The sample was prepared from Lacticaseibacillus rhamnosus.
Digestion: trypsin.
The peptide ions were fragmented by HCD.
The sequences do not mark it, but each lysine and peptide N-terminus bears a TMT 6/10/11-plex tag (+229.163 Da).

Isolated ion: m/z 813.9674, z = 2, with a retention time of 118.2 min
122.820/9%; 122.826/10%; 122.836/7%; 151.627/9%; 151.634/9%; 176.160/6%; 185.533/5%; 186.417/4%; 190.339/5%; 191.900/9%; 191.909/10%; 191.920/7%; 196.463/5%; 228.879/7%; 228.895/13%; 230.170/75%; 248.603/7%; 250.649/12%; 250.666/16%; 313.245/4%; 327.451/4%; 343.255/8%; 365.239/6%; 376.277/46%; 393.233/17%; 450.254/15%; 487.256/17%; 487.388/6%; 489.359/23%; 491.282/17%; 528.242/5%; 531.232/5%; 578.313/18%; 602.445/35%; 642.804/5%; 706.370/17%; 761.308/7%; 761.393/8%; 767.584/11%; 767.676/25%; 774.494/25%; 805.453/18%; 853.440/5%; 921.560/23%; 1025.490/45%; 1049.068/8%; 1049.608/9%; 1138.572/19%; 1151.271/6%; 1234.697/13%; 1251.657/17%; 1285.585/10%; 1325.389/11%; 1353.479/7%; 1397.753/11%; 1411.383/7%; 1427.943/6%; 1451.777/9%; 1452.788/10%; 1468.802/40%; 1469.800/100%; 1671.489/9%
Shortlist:
* YGQQFGDLLK | 99%
Mods: only the fixed ones | Theoretical neutral mass: 1625.9183 Da | Explained intensity: 46% | Bond coverage: 8 of 9 | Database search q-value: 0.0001 | Stretches of unproven order: G6-D7
Assignments: [(230.170, "cleaved tag"), (365.239, "a1"), (376.277, "y1"), (393.233, "b1"), (450.254, "b2"), (489.359, "y2"), (578.313, "b3"), (602.445, "y3"), (706.370, "b4"), (774.494, "y5"), (805.453, "parent-NH3(2+)"), (853.440, "b5"), (921.560, "y6"), (1025.490, "b7"), (1049.608, "y7"), (1138.572, "b8"), (1234.697, "y9"), (1251.657, "b9")]